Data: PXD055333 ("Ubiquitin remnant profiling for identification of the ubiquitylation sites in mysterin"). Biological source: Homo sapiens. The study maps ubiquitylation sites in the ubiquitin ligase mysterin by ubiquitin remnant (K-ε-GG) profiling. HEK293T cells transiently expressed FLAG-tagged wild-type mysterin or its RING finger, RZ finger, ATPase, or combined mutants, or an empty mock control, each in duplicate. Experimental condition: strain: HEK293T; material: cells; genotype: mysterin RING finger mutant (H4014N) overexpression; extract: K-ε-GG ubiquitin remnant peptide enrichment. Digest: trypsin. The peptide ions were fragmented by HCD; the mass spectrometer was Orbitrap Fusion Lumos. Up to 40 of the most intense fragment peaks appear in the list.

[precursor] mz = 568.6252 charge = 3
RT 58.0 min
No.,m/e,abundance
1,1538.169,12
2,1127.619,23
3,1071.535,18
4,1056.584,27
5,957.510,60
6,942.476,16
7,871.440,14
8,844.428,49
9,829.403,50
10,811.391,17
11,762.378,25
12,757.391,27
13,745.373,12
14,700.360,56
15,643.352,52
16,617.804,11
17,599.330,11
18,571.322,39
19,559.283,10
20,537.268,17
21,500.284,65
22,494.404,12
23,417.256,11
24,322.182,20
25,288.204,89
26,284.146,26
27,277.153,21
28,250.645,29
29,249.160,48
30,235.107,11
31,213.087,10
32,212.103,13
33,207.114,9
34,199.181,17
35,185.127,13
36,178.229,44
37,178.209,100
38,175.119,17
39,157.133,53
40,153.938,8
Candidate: YLNK[GG]EIEEAPDIR 99%
Theoretical neutral mass: 1702.8526 Da
Intensity explained: 43%
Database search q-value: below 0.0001
Neutral mass: 1702.854 Da
Order taken from the database: Y1-L2, N3-K4, P10-D11
Explained peaks:
m/z 175.119: y1
m/z 213.087: internal PD
m/z 249.160: a2
m/z 250.645: y4++
m/z 277.153: b2
m/z 288.204: y2
m/z 500.284: y4
m/z 571.322: y5
m/z 700.360: y6
m/z 762.378: b5
m/z 811.391: y7-H2O
m/z 829.403: y7
m/z 942.476: y8
m/z 1071.535: y9